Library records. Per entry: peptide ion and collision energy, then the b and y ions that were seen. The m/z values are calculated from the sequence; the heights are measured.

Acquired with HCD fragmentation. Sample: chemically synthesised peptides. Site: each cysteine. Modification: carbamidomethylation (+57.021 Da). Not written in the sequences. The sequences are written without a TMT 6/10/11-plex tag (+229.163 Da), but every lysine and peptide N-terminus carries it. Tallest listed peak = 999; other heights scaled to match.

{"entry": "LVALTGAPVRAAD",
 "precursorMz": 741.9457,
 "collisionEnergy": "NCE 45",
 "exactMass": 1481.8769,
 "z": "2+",
 "mzs": [134.045,205.082,276.119,343.254,432.220,442.323,513.360,604.390,626.444,628.341,699.378,727.492,756.400,784.513,855.550,857.448,970.532,1041.569,1051.671,1140.637],
 "intensities": [20,30,10,999,50,460,430,30,150,70,20,60,60,150,110,40,30,50,10,50],
 "annotation": ["y1","y2","y3","b1","y4","b2","b3","b10++","b4","y6","y7","b5","y8","b6","b7","y9","y10","y11","b9","y12"]}

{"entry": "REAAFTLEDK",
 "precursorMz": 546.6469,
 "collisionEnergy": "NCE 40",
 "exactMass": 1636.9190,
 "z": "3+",
 "mzs": [193.639,246.155,258.161,293.679,329.198,376.276,386.271,402.732,417.742,453.256,491.303,509.798,515.314,574.319,586.351,620.345,631.833,657.388,733.429,804.457,834.477,905.504,981.545,1018.588,1052.583,1123.620,1147.631,1252.662,1262.658],
 "intensities": [50,20,130,130,210,969,70,290,30,350,699,140,40,120,80,999,150,240,420,190,180,180,30,50,10,20,40,10,50],
 "annotation": ["b1++","y2++","b2++","b3++","b4++","y1","b1","b5++","y5++","b6++","y2","b7++","b2","b8++","b3","y3","b9++","b4","y4","b5","y5","b6","y6","b7","y7","y8","b8","y9","b9"]}

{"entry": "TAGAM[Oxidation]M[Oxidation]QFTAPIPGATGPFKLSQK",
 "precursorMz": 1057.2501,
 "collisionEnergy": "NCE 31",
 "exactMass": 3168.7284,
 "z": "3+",
 "mzs": [331.218,376.276,402.255,459.276,504.334,530.314,591.366,653.418,677.349,681.929,704.450,732.453,767.971,824.384,845.009,901.551,950.077,952.443,985.596,1061.708,1099.511,1109.654,1173.683,1200.559,1271.596,1290.192,1305.829,1362.851,1463.899,1481.733,1534.936,1591.957,1689.010,1899.147],
 "intensities": [70,70,80,40,30,80,80,90,90,150,60,90,30,40,999,10,320,60,120,20,40,40,20,50,120,10,40,60,40,70,20,20,200,40],
 "annotation": ["b1","y1","b2","b3","y2","b4","y3","y7++","b5","y8++","y4","y9++","y10++","b6","y12++","y13++","y14++","b7","y15++","y5","b8","y17++","y18++","b9","b10","b21++","y7","y8","y9","b12","y10","y11","y12","y14"]}

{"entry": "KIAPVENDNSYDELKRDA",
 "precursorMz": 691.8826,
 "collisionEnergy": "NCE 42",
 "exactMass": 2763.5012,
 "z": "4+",
 "mzs": [294.218,350.760,359.724,361.183,386.278,416.266,434.805,480.787,484.339,538.301,548.860,587.428,605.882,619.833,663.395,700.512,718.441,720.370,763.933,771.549,777.883,831.525,834.905,899.426,902.978,948.960,960.568,967.670,997.487,1075.594,1096.713,1238.658,1325.690,1439.733],
 "intensities": [709,659,20,70,999,80,180,390,290,30,220,290,60,30,210,120,20,170,30,150,30,30,40,40,10,20,70,20,90,30,10,20,30,10],
 "annotation": ["b1++","b2++","y4++","y3","b3++","y5++","b4++","y6++","b5++","y7++","b6++","b1","b7++","y8++","b8++","b2","y4","y10++","b10++","b3","y11++","y5","y12++","y13++","b12++","y14++","y6","b5","y15++","y7","b6","y8","y9","y10"]}